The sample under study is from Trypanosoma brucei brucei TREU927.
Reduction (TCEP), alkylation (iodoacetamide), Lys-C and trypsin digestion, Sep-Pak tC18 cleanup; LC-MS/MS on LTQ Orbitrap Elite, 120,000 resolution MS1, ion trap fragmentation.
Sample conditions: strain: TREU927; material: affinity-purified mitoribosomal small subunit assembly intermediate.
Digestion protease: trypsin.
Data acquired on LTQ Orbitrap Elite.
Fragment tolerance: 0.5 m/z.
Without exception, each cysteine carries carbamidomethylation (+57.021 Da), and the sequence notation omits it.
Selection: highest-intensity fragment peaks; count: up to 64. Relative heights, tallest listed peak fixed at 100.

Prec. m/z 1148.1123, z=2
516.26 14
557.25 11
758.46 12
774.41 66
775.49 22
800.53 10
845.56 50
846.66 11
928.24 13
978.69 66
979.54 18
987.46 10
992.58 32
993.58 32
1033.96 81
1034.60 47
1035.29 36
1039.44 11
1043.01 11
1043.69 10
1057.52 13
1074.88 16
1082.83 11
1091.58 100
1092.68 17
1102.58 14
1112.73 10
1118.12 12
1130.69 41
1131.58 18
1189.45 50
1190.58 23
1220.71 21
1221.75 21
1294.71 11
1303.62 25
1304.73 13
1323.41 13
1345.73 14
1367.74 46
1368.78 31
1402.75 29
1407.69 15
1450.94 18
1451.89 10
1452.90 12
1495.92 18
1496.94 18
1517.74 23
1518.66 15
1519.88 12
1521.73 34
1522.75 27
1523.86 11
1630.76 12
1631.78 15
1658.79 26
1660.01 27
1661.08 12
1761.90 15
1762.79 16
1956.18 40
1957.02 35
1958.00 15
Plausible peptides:
  NPQPTVYKFEVFAPNFVVAK [very strong, 99%]
Modifications: none
Elemental formula: C111H163N25O28
Calculated monoisotopic mass: 2294.2099 Da
Precursor mass error: +0.0 ppm
Bonds covered: 10 of 19
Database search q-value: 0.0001
Precursor neutral mass: 2294.210 Da
Assigned peaks:
774.41: y7
845.56: y8 +A
992.58: y9 +F
1091.58: y10 +V
1220.71: y11 +E
1367.74: y12 +F
1495.92: y13 +K
1658.79: y14 +Y
1956.18: y17 +PTV
978.69: y17(2+)
1043.01: y18(2+) +Q
1303.62: b11
1521.73: b13 +FA
1057.52: b9-H2O
775.49: y7 13C
846.66: y8 13C
1092.68: y10 13C
1304.73: b11 13C
1368.78: y12 13C
1496.94: y13 13C
1522.75: b13 13C
1957.02: y17 13C